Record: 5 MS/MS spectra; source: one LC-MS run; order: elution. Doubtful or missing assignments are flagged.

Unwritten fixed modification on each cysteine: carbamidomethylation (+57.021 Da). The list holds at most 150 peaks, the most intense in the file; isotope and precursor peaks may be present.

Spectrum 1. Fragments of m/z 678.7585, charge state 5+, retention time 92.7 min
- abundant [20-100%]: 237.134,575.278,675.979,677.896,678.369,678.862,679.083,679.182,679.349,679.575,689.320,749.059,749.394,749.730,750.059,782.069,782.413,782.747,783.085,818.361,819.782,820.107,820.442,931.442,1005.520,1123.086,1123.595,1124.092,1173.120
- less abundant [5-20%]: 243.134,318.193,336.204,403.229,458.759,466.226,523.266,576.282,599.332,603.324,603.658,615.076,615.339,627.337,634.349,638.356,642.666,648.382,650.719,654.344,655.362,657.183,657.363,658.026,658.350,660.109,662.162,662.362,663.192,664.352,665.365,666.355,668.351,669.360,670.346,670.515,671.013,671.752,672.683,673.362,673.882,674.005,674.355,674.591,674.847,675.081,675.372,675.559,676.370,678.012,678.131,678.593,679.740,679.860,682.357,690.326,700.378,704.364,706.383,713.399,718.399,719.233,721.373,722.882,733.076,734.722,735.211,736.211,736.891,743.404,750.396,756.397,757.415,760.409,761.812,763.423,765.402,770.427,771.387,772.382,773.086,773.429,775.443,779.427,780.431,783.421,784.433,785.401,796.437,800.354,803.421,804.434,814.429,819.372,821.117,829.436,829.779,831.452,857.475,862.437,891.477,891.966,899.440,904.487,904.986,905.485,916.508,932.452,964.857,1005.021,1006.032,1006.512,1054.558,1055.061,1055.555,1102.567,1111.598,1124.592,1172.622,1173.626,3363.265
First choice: HVVQPGYPAHRRIVEAFGTEVLLENGDIDR isolated at M+2
Confidence in the match: 90%
Fragment ions: 237.134 (b2) | 318.193 (b3-H2O) | 336.204 (b3) | 403.229 (y3) | 466.226 (y8^2) | 575.278 (y5) | 576.282 (y5 iso1) | 689.320 (y6) | 690.326 (y6 iso1) | 749.059 (b20^3) | 749.394 (b20^3 iso1) | 749.730 (b20^3 iso2) | 750.059 (b20^3 iso3) | 782.069 (b21^3) | 800.354 (y7-H2O) | 818.361 (y7) | 819.782 (b22^3) | 857.475 (b23^3) | 931.442 (y8) | 932.452 (y8 iso1) | 1123.086 (b20^2) | 1123.595 (b20^2 iso1) | 1124.092 (b20^2 iso2) | 1124.592 (b20^2 iso3) | 1172.622 (b21^2) | 1173.120 (b21^2 iso1) | 1173.626 (b21^2 iso2)

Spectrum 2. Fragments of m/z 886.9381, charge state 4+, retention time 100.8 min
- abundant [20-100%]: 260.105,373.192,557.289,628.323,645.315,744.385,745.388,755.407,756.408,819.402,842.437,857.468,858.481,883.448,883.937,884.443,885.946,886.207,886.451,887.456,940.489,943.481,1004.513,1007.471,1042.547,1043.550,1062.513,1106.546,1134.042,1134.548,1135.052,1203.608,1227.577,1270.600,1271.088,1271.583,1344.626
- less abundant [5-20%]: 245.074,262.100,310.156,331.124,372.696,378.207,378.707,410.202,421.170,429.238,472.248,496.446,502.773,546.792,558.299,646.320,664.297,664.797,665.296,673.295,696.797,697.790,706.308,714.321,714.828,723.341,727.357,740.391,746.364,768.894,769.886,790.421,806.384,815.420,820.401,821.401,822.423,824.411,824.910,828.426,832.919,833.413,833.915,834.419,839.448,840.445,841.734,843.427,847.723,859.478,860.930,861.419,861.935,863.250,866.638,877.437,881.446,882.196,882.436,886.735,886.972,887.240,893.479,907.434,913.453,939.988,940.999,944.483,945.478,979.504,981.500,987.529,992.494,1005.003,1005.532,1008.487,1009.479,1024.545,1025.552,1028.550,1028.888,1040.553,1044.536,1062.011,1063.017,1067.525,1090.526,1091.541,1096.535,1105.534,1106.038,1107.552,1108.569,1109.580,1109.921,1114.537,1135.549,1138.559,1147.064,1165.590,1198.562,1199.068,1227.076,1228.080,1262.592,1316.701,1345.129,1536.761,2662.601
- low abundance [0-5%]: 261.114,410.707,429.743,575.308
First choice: KNTDSVVIFSGEGSDELTQGYIYFHKAPSPEK isolated at M+1
Confidence in the match: 98%
Fragment ions: 245.074 (internal DE) | 331.124 (internal NTD) | 372.696 (b7^2) | 421.170 (internal FSGE) | 429.238 (b8^2) | 429.743 (b8^2 iso1) | 502.773 (b9^2) | 557.289 (y5) | 628.323 (y6) | 645.315 (b6) | 646.320 (b6 iso1) | 727.357 (b7-NH3) | 740.391 (y12^2) | 744.385 (b7) | 745.388 (b7 iso1) | 768.894 (y13^2) | 824.411 (y14-NH3^2) | 824.910 (y14-NH3^2 iso1) | 832.919 (y14^2) | 833.413 (y14^2 iso1) | 833.915 (y14^2 iso2) | 834.419 (y14^2 iso3) | 839.448 (b8-H2O) | 840.445 (b8-NH3) | 857.468 (b8) | 882.196 (prec-H2O^4) | 882.436 (prec-NH3^4) | 883.448 (y15^2) | 893.479 (y8) | 939.988 (y16^2) | 940.489 (y16^2 iso1) | 940.999 (y16^2 iso2) | 987.529 (b9-NH3) | 1004.513 (y17^2) | 1040.553 (y9) | 1062.011 (y18^2) | 1062.513 (y18^2 iso1) | 1063.017 (y18^2 iso2) | 1067.525 (y29^3) | 1096.535 (y19-H2O^2) | 1105.534 (y19^2) | 1106.038 (y19^2 iso1) | 1106.546 (y19^2 iso2) | 1114.537 (b21^2) | 1134.042 (y20^2) | 1134.548 (y20^2 iso1) | 1135.052 (y20^2 iso2) | 1135.549 (y20^2 iso3) | 1198.562 (y21^2) | 1199.068 (y21^2 iso1) | 1203.608 (y10) | 1227.076 (y22^2) | 1227.577 (y22^2 iso1) | 1228.080 (y22^2 iso2) | 1270.600 (y23^2) | 1316.701 (y11) | 1536.761 (y13)

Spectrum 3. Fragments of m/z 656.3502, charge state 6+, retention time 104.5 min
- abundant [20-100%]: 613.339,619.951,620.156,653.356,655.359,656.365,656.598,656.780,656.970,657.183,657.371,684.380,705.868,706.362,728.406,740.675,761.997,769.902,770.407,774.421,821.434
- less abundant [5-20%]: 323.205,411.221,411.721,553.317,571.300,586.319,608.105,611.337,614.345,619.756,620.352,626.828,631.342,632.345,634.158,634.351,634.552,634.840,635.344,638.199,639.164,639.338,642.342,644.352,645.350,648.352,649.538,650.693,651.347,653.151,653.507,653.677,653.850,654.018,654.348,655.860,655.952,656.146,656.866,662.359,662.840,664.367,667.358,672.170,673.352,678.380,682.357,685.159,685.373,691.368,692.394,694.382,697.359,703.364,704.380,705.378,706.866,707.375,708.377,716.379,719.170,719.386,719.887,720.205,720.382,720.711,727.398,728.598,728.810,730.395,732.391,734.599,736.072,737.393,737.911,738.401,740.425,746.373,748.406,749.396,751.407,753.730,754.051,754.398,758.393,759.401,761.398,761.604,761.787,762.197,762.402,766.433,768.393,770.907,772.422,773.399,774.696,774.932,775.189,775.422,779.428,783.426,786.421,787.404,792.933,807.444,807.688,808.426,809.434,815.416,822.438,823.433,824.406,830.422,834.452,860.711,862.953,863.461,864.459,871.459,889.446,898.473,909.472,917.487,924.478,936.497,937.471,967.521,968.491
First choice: KPPKPQLMANYYNKVSTVFWKSGNALFHASTLHR isolated at M+2
Confidence in the match: 80%
Alternative assignments: anything else (confidence 20%)
Fragment ions: 323.205 (b3) | 411.221 (y7^2) | 411.721 (y7^2 iso1) | 553.317 (b10^2) | 613.339 (y5) | 614.345 (y5 iso1) | 634.840 (b11^2) | 635.344 (b11^2 iso1) | 653.356 (y12-H2O^2) | 662.359 (y12^2) | 667.358 (y6-NH3) | 684.380 (y6) | 691.368 (y18^3) | 697.359 (y13-NH3^2) | 705.868 (y13^2) | 716.379 (b12^2) | 720.382 (y19^3) | 720.711 (y19^3 iso1) | 761.398 (y14-NH3^2) | 769.902 (y14^2) | 770.407 (y14^2 iso1) | 770.907 (y14^2 iso2) | 773.399 (b13^2) | 821.434 (y7) | 822.438 (y7 iso1) | 862.953 (y15^2) | 863.461 (y15^2 iso1) | 936.497 (y16^2) | 968.491 (y8)

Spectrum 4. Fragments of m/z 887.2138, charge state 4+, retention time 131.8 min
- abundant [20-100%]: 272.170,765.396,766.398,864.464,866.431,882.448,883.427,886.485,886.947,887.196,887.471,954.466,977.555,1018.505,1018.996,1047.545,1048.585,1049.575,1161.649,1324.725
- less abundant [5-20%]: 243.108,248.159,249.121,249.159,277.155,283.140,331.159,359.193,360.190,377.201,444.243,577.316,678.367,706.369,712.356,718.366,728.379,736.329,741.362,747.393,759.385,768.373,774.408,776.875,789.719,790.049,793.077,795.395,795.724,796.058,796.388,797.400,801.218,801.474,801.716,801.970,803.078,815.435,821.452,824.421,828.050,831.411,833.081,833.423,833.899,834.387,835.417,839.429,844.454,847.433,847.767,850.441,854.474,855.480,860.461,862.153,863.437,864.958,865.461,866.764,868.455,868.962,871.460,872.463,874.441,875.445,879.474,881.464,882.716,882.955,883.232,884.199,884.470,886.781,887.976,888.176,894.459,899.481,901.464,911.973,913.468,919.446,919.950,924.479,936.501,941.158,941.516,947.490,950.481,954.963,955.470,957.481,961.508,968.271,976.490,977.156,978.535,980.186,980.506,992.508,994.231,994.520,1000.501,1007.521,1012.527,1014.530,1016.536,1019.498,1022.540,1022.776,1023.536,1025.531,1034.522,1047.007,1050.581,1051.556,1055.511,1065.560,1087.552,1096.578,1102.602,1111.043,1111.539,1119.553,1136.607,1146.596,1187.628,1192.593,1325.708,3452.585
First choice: KSDIYVCMISFAHNVAAQGKYIAIVSTTVETK isolated at M+1
Confidence in the match: 99%
Fragment ions: 248.159 (y2) | 331.159 (b3) | 359.193 (y3-H2O) | 377.201 (y3) | 444.243 (b4) | 577.316 (y5) | 678.367 (y6) | 706.369 (b6) | 747.393 (y7-H2O) | 765.396 (y7) | 766.398 (y7 iso1) | 776.875 (b13^2) | 795.395 (b21^3) | 795.724 (b21^3 iso1) | 796.058 (b21^3 iso2) | 796.388 (b21^3 iso3) | 833.081 (b22^3) | 833.423 (b22^3 iso1) | 833.899 (b14^2) | 847.433 (y8-NH3) | 864.464 (y8) | 865.461 (y8 iso1) | 882.448 (prec-H2O^4) | 882.716 (prec-NH3^4) | 883.427 (b15^2) | 894.459 (b24^3) | 954.466 (b17^2) | 954.963 (b17^2 iso1) | 955.470 (b17^2 iso2) | 977.555 (y9) | 980.186 (y27^3) | 1018.505 (b18^2) | 1034.522 (y28^3) | 1047.007 (b19^2) | 1048.585 (y10) | 1065.560 (y20^2) | 1111.043 (b20^2) | 1111.539 (b20^2 iso1) | 1161.649 (y11) | 1192.593 (b21^2) | 1324.725 (y12)

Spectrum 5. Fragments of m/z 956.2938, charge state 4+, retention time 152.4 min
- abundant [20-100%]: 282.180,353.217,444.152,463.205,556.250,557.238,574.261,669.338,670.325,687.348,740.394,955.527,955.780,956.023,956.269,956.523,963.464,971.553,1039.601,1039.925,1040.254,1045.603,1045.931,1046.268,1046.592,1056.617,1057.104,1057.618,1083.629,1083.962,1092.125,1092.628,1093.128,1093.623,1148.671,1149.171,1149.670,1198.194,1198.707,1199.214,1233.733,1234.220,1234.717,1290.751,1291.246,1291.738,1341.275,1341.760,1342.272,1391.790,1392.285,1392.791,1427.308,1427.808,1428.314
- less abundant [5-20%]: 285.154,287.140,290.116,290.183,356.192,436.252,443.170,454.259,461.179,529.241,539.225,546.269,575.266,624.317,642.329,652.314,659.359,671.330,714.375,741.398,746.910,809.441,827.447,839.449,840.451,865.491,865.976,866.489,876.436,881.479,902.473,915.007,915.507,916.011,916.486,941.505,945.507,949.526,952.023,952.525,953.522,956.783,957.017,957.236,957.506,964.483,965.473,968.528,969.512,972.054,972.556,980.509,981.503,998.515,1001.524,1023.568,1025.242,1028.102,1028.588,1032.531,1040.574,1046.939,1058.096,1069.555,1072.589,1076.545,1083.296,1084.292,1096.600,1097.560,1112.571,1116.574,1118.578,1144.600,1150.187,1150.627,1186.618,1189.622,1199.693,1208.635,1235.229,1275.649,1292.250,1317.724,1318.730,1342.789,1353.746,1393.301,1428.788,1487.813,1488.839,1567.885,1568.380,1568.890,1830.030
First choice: SMAGNIIPAIATTNAVIAGLIVLEGLKILSGKIDQCR isolated at M+1
Confidence in the match: 99%
Fragment ions: 282.180 (internal IPA) | 285.154 (internal GNI) | 290.116 (b3) | 353.217 (internal PAIA) | 356.192 (internal AGNI) | 443.170 (b5-H2O) | 444.152 (b5-NH3) | 461.179 (b5) | 463.205 (y3) | 546.269 (a6) | 556.250 (b6-H2O) | 557.238 (b6-NH3) | 574.261 (b6) | 575.266 (b6 iso1) | 659.359 (y11^2) | 669.338 (b7-H2O) | 670.325 (b7-NH3) | 671.330 (b7-NH3 iso1) | 687.348 (b7) | 865.491 (y15^2) | 876.436 (y7) | 915.007 (y16^2) | 915.507 (y16^2 iso1) | 916.011 (y16^2 iso2) | 963.464 (y8) | 968.528 (b10) | 971.553 (y17^2) | 972.054 (y17^2 iso1) | 972.556 (y17^2 iso2) | 1028.102 (y18^2) | 1045.603 (y30^3) | 1045.931 (y30^3 iso1) | 1046.268 (y30^3 iso2) | 1056.617 (y19^2) | 1076.545 (y9) | 1083.296 (y31^3) | 1083.629 (y20-NH3^2) | 1092.125 (y20^2) | 1092.628 (y20^2 iso1) | 1093.128 (y20^2 iso2) | 1093.623 (y20^2 iso3) | 1148.671 (y21^2) | 1149.171 (y21^2 iso1) | 1149.670 (y21^2 iso2) | 1189.622 (y10) | 1198.194 (y22^2) | 1233.733 (y23^2) | 1290.751 (y24^2) | 1291.246 (y24^2 iso1) | 1291.738 (y24^2 iso2) | 1292.250 (y24^2 iso3) | 1317.724 (y11) | 1318.730 (y11 iso1) | 1341.275 (y25^2) | 1391.790 (y26^2) | 1392.285 (y26^2 iso1) | 1392.791 (y26^2 iso2) | 1393.301 (y26^2 iso3) | 1427.308 (y27^2) | 1427.808 (y27^2 iso1) | 1428.314 (y27^2 iso2) | 1487.813 (y13) | 1567.885 (y30^2) | 1568.380 (y30^2 iso1) | 1568.890 (y30^2 iso2)

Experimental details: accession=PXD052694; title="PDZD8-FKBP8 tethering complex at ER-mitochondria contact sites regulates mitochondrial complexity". The sample was prepared from Mus musculus. Biotin 50 µM 30 min labeling; SDS lysis, acetone precipitation, urea denaturation, reduction/alkylation, trypsin digestion, streptavidin bead enrichment of biotinylated peptides; nano-LC C18 120 min gradient, Q Exactive Plus, top-15 HCD DDA. Conditions of this sample: strain: Neuro2a; material: cells; genotype: Pdzd8-V5-TurboID knock-in; treatment: biotin; dose: 50 µM; time: 30 min; medium: DMEM complete; extract: streptavidin-enriched biotinylated peptides. The digestion used trypsin.